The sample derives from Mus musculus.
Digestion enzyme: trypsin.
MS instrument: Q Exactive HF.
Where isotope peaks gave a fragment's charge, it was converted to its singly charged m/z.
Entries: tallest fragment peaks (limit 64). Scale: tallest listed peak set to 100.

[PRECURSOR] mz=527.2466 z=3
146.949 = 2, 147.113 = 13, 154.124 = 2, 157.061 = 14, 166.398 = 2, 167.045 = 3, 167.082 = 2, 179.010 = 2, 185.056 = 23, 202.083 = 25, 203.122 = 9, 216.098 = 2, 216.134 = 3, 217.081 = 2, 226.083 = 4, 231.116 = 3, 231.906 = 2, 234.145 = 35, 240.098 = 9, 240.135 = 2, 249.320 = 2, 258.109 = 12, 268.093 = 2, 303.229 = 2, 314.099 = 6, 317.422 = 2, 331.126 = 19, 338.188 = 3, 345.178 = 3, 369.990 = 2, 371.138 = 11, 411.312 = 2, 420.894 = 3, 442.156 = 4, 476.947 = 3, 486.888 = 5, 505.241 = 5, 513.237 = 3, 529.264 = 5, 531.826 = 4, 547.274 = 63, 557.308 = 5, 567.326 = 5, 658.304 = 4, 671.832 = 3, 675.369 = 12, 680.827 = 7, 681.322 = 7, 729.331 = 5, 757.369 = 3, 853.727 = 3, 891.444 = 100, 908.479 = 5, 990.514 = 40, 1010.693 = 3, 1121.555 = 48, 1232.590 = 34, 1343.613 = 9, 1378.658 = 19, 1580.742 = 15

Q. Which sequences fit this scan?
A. SNEQMVSEKPSESK (prob. 0.99)

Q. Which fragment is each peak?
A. 147.11: y1; 185.06: b2-NH3; 202.08: b2; 203.12: int MV-CO; 216.13: y2-H2O; 217.08: int SE; 231.12: int MV; 234.15: y2; 240.10: int EQ-H2O; 258.11: int EQ; 314.10: b3-NH3; 331.13: b3; 338.19: y6^2; 345.18: y3-H2O; 442.16: b4-NH3; 529.26: y5-H2O; 547.27: y5; 675.37: y6; 680.83: y12-H2O^2; 681.32: y12-NH3^2; 891.44: y8; 990.51: y9; 1121.56: y10; 1232.59: y11-NH3; 1378.66: y12

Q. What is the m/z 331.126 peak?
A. m/z 331.126, ion b3, the first 3 residues (SNE), charge 1+.